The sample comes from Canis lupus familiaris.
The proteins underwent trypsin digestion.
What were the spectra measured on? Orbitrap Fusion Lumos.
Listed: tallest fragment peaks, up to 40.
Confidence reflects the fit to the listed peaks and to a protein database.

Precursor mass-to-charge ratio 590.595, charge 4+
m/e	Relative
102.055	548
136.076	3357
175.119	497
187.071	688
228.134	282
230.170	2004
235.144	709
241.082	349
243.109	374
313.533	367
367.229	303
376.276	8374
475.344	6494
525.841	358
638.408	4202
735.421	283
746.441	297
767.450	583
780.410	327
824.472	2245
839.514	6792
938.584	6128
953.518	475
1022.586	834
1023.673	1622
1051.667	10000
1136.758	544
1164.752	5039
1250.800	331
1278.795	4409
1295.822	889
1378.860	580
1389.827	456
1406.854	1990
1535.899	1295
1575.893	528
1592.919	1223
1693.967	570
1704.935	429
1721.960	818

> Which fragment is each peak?
376.28 -> y1; 475.34 -> y2; 638.41 -> y3; 767.45 -> y4; 824.47 -> y5; 953.52 -> y6; 367.23 -> b1; 839.51 -> b3; 938.58 -> b4; 313.53 -> b4+++; 1051.67 -> b5; 1164.75 -> b6; 1278.80 -> b7; 1406.85 -> b8; 1535.90 -> b9; 1592.92 -> b10; 1721.96 -> b11; 1389.83 -> b8-NH3; 1575.89 -> b10-NH3; 1704.94 -> b11-NH3; 1023.67 -> a5; 1136.76 -> a6; 1250.80 -> a7; 1378.86 -> a8; 1693.97 -> a11; 187.07 -> int(EG); 228.13 -> int(IN); 243.11 -> int(NQ); 102.06 -> imm. E; 136.08 -> imm. Y; 230.17 -> intact tag

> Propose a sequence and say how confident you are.
(tmt)-HK(tmt)DVIINQEGEYVK(tmt)
Match probability: 99%

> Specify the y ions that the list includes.
y1, y2, y3, y4, y5 and y6.